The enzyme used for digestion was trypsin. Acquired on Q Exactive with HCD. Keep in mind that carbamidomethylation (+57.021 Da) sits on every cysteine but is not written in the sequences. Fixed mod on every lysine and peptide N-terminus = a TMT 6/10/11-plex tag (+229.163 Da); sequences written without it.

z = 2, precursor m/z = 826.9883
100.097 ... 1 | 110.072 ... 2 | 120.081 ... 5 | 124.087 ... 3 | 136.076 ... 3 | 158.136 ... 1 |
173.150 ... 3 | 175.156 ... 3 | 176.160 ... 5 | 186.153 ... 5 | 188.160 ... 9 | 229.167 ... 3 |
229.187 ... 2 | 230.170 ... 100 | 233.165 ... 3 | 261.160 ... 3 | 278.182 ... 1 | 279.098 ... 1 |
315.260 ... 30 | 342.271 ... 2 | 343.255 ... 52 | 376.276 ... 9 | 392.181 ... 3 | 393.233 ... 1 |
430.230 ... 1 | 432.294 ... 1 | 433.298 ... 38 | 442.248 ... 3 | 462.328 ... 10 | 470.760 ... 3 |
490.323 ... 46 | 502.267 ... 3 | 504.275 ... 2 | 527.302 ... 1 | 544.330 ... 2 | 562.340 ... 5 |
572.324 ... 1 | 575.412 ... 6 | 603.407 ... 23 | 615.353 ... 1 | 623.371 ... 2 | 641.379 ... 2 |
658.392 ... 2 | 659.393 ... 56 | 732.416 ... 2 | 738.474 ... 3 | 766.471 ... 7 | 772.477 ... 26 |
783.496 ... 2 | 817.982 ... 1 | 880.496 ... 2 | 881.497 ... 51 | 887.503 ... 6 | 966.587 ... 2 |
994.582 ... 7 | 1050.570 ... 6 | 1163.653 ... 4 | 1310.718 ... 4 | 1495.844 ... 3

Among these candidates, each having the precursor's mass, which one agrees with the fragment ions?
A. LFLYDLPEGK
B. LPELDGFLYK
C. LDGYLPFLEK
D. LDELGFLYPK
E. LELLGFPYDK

LFLYDLPEGK (A).

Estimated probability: 99%
Assigned peaks: 376.276 [y1]; 433.298 [y2]; 562.340 [y3]; 659.393 [y4]; 772.477 [y5]; 887.503 [y6]; 1050.570 [y7]; 1163.653 [y8]; 1310.718 [y9]; 343.255 [b1]; 490.323 [b2]; 603.407 [b3]; 766.471 [b4]; 881.497 [b5]; 994.582 [b6]; 544.330 [y3-18]; 641.379 [y4-18]; 315.260 [a1]; 462.328 [a2]; 575.412 [a3]; 738.474 [a4]; 966.587 [a6]; 817.982 [precursor-18^2]; 233.165 [int(FL-28)]; 261.160 [int(FL)]; 279.098 [int(YD)]; 392.181 [int(LYD)]; 120.081 [F immonium]; 136.076 [Y immonium]; 230.170 [whole tag]